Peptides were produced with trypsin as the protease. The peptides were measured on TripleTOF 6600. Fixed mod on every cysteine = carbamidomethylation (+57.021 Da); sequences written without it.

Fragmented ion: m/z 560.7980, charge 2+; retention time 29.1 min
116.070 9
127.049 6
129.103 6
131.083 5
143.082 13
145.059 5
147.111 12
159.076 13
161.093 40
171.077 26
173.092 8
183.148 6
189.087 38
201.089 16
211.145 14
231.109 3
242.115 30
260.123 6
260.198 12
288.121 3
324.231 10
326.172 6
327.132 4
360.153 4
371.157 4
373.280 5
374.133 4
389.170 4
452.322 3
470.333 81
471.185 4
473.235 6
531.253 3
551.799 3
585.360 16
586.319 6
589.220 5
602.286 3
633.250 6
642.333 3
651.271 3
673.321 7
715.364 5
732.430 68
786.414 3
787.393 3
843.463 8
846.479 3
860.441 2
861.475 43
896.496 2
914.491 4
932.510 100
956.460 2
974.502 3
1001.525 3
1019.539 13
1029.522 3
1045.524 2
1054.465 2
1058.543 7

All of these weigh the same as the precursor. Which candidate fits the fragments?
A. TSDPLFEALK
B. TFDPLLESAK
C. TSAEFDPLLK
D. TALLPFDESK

Option C, TSAEFDPLLK. Matching b and y ions: 6 for A, 3 for B, 14 for C and 4 for D.

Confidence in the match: almost certain
Annotation: 129.103 y1-H2O, 131.083 int. SA-CO, 147.111 y1, 159.076 int. SA, 161.093 a2, 171.077 b2-H2O, 173.092 int. AE-CO, 183.148 int. PL-CO, 189.087 b2, 201.089 int. AE, 211.145 int. PL, 242.115 b3-H2O, 260.123 b3, 260.198 y2, 288.121 int. SAE, 324.231 int. PLL, 326.172 int. DPL, 360.153 int. FDP, 371.157 b4-H2O, 373.280 y3, 389.170 b4, 452.322 y4-H2O, 470.333 y4, 551.799 precursor-H2O++, 585.360 y5, 633.250 b6-H2O, 651.271 b6, 732.430 y6, 843.463 y7-H2O, 861.475 y7, 914.491 y8-H2O, 932.510 y8, 956.460 b9-H2O, 974.502 b9, 1001.525 y9-H2O, 1019.539 y9